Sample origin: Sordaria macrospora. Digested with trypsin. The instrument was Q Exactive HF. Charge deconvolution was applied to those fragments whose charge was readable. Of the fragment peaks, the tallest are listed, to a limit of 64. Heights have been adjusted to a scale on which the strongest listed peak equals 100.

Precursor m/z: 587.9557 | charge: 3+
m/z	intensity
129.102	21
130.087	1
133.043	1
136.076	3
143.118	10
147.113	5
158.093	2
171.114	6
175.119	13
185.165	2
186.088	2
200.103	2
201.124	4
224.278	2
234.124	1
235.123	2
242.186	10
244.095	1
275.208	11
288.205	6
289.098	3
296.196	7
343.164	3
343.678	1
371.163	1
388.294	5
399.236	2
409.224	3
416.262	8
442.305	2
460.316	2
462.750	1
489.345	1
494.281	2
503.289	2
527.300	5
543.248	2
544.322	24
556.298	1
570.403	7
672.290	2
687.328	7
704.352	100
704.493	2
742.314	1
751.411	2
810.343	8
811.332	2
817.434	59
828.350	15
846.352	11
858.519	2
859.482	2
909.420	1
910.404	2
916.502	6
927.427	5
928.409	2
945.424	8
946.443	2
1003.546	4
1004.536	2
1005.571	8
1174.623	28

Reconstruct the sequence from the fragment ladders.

Neutral mass 1760.845 Da (precursor m/z 587.9557, 3+).

y ions in order from the C-terminus, measured from water plus a proton (19.018):
y1 175.119: +156.101 = R
y2 288.205: +113.086 = L/I
y3 416.262: +128.057 = Q
y4 544.322: +128.060 = Q
y5 704.352: +160.030 = C(+57.02)
y6 817.434: +113.082 = L/I
y7 916.502: +99.068 = V
y8 1003.546: +87.044 = S
Subtract the last y ion from the whole peptide (MH+): 758.31 = unidentified residues

b ions: N-terminus first, starting mass one proton (1.007):
b2 186.088: +185.081 = a gap (could be A + N, or G + Q, in either order)
b? 543.248: +357.160 = unidentified residues
b? 672.290: +129.042 = E
b? 846.352: +174.062 = possibly S + S
b? 945.424: +99.072 = V

Given the precursor mass, the b ion at 672.290 and the y ion at 1003.546 break bonds that are 87.02 apart: S

Together the steps give <185.081><357.160>ESSVLC(cam)QQLR, with each open stretch written as its mass. Any L could be I.

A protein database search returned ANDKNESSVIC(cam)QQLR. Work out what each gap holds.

Gap 185.081 -> AN (185.080)
Gap 357.160 -> DKN (357.165)
Total: 1760.848 Da calculated, 1760.845 Da from the precursor.

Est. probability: 99%
Assignments: 133.043 [immonium C(cam)]; 158.093 [a2]; 175.119 [y1]; 186.088 [b2]; 288.205 [y2]; 289.098 [C(cam)Q internal]; 371.163 [b7-H2O++]; 399.236 [y3-NH3]; 409.224 [y6++]; 416.262 [y3]; 527.300 [y4-NH3]; 543.248 [b5]; 544.322 [y4]; 672.290 [b6]; 687.328 [y5-NH3]; 704.352 [y5]; 742.314 [b7-NH3]; 817.434 [y6]; 828.350 [b8-H2O]; 846.352 [b8]; 916.502 [y7]; 927.427 [b9-H2O]; 928.409 [b9-NH3]; 945.424 [b9]; 1003.546 [y8]